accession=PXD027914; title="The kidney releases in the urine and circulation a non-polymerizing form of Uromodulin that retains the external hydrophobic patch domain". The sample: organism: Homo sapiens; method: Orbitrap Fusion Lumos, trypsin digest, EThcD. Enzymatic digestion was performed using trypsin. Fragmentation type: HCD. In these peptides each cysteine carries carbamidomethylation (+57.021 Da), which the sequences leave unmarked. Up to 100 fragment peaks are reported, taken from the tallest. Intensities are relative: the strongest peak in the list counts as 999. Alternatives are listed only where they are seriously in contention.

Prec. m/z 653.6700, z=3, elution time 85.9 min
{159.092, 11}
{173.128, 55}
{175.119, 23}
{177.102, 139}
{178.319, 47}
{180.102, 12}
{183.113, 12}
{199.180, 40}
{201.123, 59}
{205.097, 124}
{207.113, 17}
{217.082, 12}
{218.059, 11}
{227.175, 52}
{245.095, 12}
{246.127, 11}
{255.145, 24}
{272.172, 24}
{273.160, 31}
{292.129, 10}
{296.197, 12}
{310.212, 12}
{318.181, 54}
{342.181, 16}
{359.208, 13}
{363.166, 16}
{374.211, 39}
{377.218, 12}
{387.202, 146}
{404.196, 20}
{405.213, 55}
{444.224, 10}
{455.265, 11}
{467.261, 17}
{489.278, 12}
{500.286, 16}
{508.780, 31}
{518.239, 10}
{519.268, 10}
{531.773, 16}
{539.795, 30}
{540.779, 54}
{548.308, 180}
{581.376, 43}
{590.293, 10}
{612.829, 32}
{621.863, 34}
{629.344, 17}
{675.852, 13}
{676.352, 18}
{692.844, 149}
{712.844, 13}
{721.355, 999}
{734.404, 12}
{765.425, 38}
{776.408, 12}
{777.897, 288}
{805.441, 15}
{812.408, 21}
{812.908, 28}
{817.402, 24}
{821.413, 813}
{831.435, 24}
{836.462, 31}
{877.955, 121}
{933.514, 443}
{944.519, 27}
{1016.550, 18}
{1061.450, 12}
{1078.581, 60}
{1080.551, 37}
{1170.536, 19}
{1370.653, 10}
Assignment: GFISIGCEPCTRPVLPR
Conf.: 99%
Not ruled out: none
Formula: C85H139N25O24S2
Calculated monoisotopic mass: 1957.9866 Da
Cleavages seen: 10 of 16
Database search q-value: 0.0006
Residues whose order the peaks leave open: G1-F2, P9-R12, P13-L15
Fragment assignments: 721.355 is y12++, 821.413 is y14++, 777.897 is y13++, 548.308 is y9++, 692.844 is y11++, 387.202 is b4-H2O+, 177.102 is a2+, 205.097 is b2+, 877.955 is y15++, 1078.581 is y9-NH3+, 201.123 is int(IS), 173.128 is int(IS-CO), 405.213 is b4+, 318.181 is b3+, 581.376 is y5+, 612.829 is y10++, 539.795 is y9-NH3++, 812.908 is y14-NH3++, 255.145 is y2-NH3+, 272.172 is y2+, 175.119 is y1+, 812.408 is y14-H2O++, 500.286 is b5-H2O+, 712.844 is y12-NH3++, 310.212 is int(PVL), 183.113 is int(IS-H2O), 377.218 is a4+, 218.059 is int(GC)
Looks chimeric with: LLM[Oxidation]PALYNLSR (2+, m/z 653.86): 227.175 is b2+, 374.211 is b3+, 489.278 is y4+, 765.425 is y6+, 836.462 is y7+, 933.514 is y8+, 1080.551 is y9+